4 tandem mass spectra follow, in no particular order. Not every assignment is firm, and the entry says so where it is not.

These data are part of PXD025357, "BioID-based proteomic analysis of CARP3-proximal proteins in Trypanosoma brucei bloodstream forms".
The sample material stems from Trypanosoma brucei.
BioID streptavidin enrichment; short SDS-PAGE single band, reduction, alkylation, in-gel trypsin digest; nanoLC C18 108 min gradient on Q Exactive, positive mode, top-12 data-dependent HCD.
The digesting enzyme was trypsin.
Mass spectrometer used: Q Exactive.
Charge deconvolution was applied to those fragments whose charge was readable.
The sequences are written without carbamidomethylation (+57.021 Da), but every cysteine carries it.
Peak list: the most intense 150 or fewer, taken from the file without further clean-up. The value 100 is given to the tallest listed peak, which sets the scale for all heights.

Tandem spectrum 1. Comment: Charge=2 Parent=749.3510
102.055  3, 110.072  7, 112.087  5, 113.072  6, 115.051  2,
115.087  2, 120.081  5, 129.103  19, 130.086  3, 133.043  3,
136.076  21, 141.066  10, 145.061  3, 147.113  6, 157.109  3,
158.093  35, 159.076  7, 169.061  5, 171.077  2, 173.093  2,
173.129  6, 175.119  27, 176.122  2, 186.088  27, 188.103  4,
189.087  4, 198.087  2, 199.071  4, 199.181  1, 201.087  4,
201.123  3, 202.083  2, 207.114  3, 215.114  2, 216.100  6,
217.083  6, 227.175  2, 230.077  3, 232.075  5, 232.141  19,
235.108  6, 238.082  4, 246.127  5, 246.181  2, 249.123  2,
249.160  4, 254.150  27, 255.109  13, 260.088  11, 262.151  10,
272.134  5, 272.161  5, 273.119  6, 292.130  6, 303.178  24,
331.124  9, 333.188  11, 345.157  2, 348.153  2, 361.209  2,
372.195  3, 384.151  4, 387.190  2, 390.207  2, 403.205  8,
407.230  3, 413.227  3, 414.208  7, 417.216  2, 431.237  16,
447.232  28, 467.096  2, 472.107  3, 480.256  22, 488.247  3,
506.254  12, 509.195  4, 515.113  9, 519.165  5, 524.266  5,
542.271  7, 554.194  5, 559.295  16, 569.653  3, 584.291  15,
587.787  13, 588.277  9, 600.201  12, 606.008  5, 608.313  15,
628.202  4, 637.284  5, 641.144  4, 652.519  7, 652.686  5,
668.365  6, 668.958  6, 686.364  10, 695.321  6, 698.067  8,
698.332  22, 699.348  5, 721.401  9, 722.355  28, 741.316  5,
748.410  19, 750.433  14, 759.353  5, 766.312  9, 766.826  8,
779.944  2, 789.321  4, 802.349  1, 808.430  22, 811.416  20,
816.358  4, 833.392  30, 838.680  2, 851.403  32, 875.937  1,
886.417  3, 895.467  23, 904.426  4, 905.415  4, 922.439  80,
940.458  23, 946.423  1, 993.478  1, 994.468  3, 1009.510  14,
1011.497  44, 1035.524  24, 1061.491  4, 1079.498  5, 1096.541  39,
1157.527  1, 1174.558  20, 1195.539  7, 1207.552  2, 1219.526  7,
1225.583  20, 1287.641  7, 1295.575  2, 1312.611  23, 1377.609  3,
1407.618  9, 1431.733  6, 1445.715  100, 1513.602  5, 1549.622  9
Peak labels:
* 175.119 = y1 +R
* 262.151 = y2 +S
* 333.188 = y3 +A
* 480.256 = y4 +F
* 608.313 = y5 +Q
* 721.401 = y6 +L
* 808.430 = y7 +S
* 895.467 = y8 +S
* 1009.510 = y9 +N
* 1096.541 = y10 +S
* 1225.583 = y11 +E
* 1312.611 = y12 +S
* 186.088 = b2 +NA
* 273.119 = b3 +S
* 157.109 = y1-18
* 169.061 = b2-17
* 255.109 = b3-18
* 384.151 = b4-18
* 1219.526 = b12-17
* 158.093 = a2
* 331.124 = int. ESN
* 102.055 = immonium E
* 112.087 = immonium R-17
* 120.081 = immonium F
* 176.122 = y1 13C
Rank 1: NASESNSSLQFASR - 0.99
Calculated monoisotopic mass: 1496.6855 Da | Share of listed intensity explained: 24% | Bonds covered: 12 of 13 | Protein's organism: Trypanosoma brucei

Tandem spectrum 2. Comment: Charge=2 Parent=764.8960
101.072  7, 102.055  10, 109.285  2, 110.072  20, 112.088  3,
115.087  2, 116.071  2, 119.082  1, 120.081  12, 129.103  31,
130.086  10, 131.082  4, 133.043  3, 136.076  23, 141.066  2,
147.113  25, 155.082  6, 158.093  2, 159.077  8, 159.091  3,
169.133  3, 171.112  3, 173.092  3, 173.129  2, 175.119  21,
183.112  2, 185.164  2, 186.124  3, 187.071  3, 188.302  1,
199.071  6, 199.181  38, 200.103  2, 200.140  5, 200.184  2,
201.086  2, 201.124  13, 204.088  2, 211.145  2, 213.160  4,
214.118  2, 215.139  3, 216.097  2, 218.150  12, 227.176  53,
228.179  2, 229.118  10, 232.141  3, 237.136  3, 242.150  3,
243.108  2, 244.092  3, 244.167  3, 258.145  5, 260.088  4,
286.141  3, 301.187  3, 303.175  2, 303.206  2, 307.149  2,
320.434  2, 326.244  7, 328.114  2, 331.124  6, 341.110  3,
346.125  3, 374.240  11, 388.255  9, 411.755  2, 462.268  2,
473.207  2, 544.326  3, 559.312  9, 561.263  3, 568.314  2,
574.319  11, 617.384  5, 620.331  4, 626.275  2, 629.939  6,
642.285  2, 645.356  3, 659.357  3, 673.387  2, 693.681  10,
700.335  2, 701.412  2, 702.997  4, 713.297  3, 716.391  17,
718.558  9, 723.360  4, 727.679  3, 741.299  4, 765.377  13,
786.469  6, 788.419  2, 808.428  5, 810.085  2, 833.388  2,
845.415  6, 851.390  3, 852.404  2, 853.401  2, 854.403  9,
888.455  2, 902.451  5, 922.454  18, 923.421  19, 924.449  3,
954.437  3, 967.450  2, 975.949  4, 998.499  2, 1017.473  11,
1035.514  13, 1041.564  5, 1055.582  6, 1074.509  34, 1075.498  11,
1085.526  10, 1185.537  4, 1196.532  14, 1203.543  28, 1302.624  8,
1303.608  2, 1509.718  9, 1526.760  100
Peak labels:
* 147.113 = y1 +K
* 218.150 = y2 +A
* 388.255 = y4 +GI
* 574.319 = y6 +AD
* 673.387 = y7 +V
* 786.469 = y8 +I
* 462.268 = y9^2 +H
* 620.331 = y12^2 +NAM
* 159.077 = b2 +SA
* 741.299 = b7
* 1196.532 = b12
* 129.103 = y1-18
* 130.086 = y1-17
* 200.140 = y2-18
* 201.124 = y2-17
* 141.066 = b2-18
* 131.082 = a2
* 1526.760 = precursor
* 102.055 = immonium E
* 110.072 = immonium H
Rank 1: SAENAMHIVADGIAK at M+2 - 0.90
Calculated monoisotopic mass: 1525.7559 Da | Share of listed intensity explained: 31% | Bonds covered: 10 of 14 | Protein's organism: Trypanosoma brucei

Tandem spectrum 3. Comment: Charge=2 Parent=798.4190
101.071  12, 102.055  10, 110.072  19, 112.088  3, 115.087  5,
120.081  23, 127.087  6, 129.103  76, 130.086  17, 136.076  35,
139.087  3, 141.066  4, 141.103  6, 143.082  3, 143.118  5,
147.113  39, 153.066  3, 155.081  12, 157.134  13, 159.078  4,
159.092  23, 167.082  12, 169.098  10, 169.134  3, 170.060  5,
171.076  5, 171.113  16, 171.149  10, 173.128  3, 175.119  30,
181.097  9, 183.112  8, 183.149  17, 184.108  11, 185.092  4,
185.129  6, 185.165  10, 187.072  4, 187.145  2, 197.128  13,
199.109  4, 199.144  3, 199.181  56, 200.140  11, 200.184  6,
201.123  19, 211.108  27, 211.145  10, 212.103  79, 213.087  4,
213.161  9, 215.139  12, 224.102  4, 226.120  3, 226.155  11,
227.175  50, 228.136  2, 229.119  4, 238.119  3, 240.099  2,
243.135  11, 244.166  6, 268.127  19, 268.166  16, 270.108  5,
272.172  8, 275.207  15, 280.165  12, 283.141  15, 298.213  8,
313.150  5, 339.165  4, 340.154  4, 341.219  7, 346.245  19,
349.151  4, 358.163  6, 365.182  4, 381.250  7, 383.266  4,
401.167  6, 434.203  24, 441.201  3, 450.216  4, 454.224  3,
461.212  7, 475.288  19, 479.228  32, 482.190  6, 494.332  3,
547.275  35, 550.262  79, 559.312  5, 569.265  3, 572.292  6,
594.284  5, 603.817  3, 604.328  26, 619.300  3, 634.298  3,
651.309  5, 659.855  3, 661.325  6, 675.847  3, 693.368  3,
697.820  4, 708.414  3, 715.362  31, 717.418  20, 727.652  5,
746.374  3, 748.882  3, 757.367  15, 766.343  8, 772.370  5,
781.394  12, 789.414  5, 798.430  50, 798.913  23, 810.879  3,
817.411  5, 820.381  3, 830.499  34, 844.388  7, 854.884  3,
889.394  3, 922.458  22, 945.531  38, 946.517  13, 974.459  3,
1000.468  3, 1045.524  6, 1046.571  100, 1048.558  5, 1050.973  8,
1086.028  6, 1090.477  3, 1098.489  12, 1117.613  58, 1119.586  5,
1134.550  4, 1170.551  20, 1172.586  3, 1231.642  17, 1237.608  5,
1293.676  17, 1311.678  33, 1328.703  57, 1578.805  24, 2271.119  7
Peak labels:
* 147.113 = y1 +K
* 275.207 = y2 +K
* 346.245 = y3 +A
* 475.288 = y4 +E
* 604.328 = y5 +E
* 717.418 = y6 +L
* 830.499 = y7 +L
* 945.531 = y8 +D
* 1046.571 = y9 +T
* 1117.613 = y10 +A
* 559.312 = y10^2
* 1231.642 = y11 +N
* 1328.703 = y12 +P
* 693.368 = y13^2 +G
* 211.108 = b2 +IN[Ammonia-loss]
* 268.127 = b3 +G
* 365.182 = b4 +P
* 479.228 = b5 +N
* 550.262 = b6 +A
* 651.309 = b7 +T
* 766.343 = b8 +D
* 129.103 = y1-18
* 130.086 = y1-17
* 1311.678 = y12-17
* 461.212 = b5-18
* 183.112 = a2
* 789.414 = precursor-18^2
* 283.141 = int. PNA
* 102.055 = immonium E
Rank 1: IN[Ammonia-loss]GPNATDLLEEAKK - 0.75

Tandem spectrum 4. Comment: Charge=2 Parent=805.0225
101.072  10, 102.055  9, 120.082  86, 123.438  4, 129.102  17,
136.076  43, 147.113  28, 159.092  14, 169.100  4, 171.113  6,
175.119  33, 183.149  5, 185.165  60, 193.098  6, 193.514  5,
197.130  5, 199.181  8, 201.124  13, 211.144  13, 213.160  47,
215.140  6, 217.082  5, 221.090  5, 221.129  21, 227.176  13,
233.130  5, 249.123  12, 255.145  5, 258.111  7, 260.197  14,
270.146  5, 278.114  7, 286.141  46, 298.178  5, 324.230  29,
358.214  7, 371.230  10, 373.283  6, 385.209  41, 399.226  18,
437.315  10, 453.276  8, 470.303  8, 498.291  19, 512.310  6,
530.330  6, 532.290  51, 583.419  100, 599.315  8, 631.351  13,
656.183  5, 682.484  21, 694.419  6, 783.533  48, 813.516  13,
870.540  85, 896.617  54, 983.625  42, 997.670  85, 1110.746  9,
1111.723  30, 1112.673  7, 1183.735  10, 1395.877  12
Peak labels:
* 147.113 = y1 +K
* 260.197 = y2 +L
* 373.283 = y3 +I
* 583.419 = y5 +PL
* 682.484 = y6 +V
* 783.533 = y7 +T
* 896.617 = y8 +L
* 997.670 = y9 +T
* 1110.746 = y10 +L
* 1395.877 = y13 +GDL
* 213.160 = b2 +VL
* 385.209 = b4 +GD
* 498.291 = b5 +L
* 129.102 = y1-18
* 694.419 = b7-18
* 185.165 = a2
* 171.113 = int. LG
* 183.149 = int. PL-28
* 197.130 = int. VP
* 199.181 = int. LL-28
* 201.124 = int. TV
* 211.144 = int. PL
* 215.140 = int. LT
* 227.176 = int. LL
* 286.141 = int. LGD
* 298.178 = int. TVP
* 324.230 = int. PLI
* 399.226 = int. LGDL
* 437.315 = int. PLIL
Rank 1: VLGDLLTLTVPLILK at M+1 - 0.99
Calculated monoisotopic mass: 1607.0273 Da | Share of listed intensity explained: 56% | Bonds covered: 11 of 14 | Protein's organism: Trypanosoma brucei